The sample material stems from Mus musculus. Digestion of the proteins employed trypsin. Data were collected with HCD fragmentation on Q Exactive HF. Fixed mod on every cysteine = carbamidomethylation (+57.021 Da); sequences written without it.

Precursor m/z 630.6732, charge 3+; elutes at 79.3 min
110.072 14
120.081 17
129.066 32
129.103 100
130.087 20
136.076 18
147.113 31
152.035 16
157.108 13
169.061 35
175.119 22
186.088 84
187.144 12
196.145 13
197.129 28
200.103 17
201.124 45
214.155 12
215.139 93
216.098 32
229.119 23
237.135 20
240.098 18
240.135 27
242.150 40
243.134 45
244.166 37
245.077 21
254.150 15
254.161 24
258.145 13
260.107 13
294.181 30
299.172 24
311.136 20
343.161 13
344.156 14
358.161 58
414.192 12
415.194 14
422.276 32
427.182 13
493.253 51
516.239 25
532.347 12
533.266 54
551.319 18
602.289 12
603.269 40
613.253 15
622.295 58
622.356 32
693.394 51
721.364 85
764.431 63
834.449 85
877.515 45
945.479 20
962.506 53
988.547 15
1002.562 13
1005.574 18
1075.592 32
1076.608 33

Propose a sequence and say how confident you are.
IEDLSQQAQLAAAEKFK (confident)

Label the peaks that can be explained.
| m/z | ion |
|---|---|
| 120.08 | immonium F |
| 129.10 | y1-H2O |
| 130.09 | y1-NH3 |
| 147.11 | y1 |
| 215.14 | a2 |
| 243.13 | b2 |
| 294.18 | y2 |
| 343.16 | internal-AAAE |
| 344.16 | internal-SQQ |
| 358.16 | b3 |
| 415.19 | internal-SQQA |
| 422.28 | y3 |
| 551.32 | y4 |
| 622.36 | y5 |
| 693.39 | y6 |
| 764.43 | y7 |
| 877.52 | y8 |
| 988.55 | y9-NH3 |
| 1005.57 | y9 |
| 1076.61 | y10 |

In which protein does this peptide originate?
Nascent polypeptide-associated complex subunit alpha (Naca, Q60817), residues 128 to 144.